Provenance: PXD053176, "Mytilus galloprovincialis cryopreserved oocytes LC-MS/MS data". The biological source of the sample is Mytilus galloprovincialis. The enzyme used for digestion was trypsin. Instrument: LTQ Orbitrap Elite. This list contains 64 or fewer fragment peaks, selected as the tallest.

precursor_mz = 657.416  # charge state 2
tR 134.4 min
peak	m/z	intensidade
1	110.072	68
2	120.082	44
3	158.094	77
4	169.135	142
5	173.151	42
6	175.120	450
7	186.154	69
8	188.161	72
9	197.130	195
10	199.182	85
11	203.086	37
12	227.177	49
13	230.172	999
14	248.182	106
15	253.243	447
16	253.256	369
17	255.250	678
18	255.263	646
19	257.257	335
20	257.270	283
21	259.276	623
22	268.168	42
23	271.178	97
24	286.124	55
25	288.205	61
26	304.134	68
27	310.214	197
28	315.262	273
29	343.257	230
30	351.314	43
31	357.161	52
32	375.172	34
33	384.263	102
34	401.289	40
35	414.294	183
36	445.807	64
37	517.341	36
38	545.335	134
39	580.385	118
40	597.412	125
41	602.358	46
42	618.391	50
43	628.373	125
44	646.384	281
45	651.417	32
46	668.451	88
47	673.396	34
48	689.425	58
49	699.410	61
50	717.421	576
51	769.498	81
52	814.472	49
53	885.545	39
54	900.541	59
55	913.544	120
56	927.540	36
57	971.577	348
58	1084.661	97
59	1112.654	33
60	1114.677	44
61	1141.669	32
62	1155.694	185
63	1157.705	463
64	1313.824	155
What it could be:
- (tmt)-IAMTAPVLIR 0.99
PTMs: a TMT 6/10/11-plex tag on the N-terminus; Elemental formula: C57[13C]4H109N14[15N]O14S; Calculated mass: 1312.8104 Da; Explained intensity: 50%; Bonds covered: 9 of 9; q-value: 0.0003; Source protein: Heme-binding protein 2 (MGAL_10B078642, A0A8B6H3W8); Location: 145-154; Taxon: Mytilus galloprovincialis
Fragment assignments:
- 158.094: y1-NH3
- 175.120: y1
- 230.172: tag ion
- 268.168: APV internal
- 271.178: y2-NH3
- 286.124: AMT-H2O internal
- 288.205: y2
- 304.134: AMT internal
- 310.214: PVL internal
- 315.262: a1
- 343.257: b1
- 375.172: AMTA internal
- 384.263: y3-NH3
- 401.289: y3
- 414.294: b2
- 517.341: a3
- 545.335: b3
- 580.385: y5-NH3
- 597.412: y5
- 618.391: a4
- 628.373: b4-H2O
- 646.384: b4
- 651.417: y6-NH3
- 668.451: y6
- 689.425: a5
- 699.410: b5-H2O
- 717.421: b5
- 769.498: y7
- 814.472: b6
- 885.545: a7
- 900.541: y8
- 913.544: b7
- 971.577: y9
- 1313.824: precursor